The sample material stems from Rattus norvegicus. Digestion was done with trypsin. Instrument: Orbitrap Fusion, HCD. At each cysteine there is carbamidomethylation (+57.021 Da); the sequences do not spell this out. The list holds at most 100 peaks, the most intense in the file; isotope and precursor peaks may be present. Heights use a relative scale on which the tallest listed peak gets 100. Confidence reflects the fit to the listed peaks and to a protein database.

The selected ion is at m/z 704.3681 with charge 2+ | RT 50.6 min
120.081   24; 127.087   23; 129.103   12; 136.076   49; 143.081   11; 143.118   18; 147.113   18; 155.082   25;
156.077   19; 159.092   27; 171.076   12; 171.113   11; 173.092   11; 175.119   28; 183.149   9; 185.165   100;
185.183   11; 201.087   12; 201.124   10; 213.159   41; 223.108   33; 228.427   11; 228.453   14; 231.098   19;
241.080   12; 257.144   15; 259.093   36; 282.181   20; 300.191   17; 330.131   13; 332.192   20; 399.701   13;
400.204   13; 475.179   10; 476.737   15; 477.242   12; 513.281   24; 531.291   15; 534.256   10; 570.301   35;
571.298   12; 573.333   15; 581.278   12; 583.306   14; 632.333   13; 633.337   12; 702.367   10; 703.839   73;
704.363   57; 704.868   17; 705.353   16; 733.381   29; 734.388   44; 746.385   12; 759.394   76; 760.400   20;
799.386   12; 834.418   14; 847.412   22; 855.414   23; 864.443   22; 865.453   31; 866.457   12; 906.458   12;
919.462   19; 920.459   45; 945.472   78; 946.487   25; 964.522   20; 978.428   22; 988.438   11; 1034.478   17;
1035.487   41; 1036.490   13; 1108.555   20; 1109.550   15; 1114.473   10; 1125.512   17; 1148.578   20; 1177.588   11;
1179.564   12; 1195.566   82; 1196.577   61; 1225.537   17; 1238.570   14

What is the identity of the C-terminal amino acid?
Lysine, symbol K.

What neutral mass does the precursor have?
Subtract 1.00728 from the m/z and multiply the result by 2: 1406.722 Da.

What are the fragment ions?
129.103 y1-H2O, 136.076 immonium Y, 147.113 y1, 159.092 immonium W, 185.165 a2, 213.159 b2, 282.181 b3-H2O, 300.191 b3, 332.192 y3, 573.333 y5, 702.367 y6, 704.363 prec²⁺, 704.868 prec²⁺ iso1, 759.394 y7, 760.400 y7 iso1, 945.472 y8, 1108.555 y9, 1109.550 y9 iso1, 1195.566 y10, 1196.577 y10 iso1

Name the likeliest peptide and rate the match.
VISYWGEQIGQK [0.99]

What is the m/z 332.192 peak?
The m/z 332.192 peak is y3, meaning the last 3 residues (GQK), charge 1+.

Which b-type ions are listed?
b2 and b3.